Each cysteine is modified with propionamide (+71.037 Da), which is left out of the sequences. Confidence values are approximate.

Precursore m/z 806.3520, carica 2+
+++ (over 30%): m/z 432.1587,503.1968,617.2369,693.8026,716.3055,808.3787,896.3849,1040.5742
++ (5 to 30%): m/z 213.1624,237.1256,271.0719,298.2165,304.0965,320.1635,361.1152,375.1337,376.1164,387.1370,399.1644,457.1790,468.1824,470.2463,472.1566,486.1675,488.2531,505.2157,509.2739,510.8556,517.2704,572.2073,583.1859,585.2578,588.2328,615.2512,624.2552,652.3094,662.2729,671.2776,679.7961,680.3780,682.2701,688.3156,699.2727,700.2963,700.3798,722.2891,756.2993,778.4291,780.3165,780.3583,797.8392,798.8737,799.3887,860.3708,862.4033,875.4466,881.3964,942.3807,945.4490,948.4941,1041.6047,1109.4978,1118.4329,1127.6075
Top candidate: DMNAANVGWNNSTFA
Est. probability: 75%
Could also be: n/a
Precursor neutral mass: 1610.689 Da
What each peak is: 237.1256 y2, 320.1635 y3-H2O, 361.1152 b3, 432.1587 b4, 486.1675 b5-NH3, 503.1968 b5, 617.2369 b6, 688.3156 a7, 699.2727 b7-NH3, 716.3055 b7, 756.2993 b8-NH3, 797.8392 precursor-NH3²⁺, 896.3849 y8, 942.3807 b9-NH3, 1109.4978 y10

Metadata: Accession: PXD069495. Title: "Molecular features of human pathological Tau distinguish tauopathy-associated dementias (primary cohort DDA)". The sample originates from Homo sapiens. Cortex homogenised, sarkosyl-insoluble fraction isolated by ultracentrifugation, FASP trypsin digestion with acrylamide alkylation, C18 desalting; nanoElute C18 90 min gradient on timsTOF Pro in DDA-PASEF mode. Sample conditions: material: cerebral cortex; clinical group: Alzheimer disease; extract: sarkosyl-insoluble fraction. Protein digestion was performed with trypsin. Run on timsTOF Pro.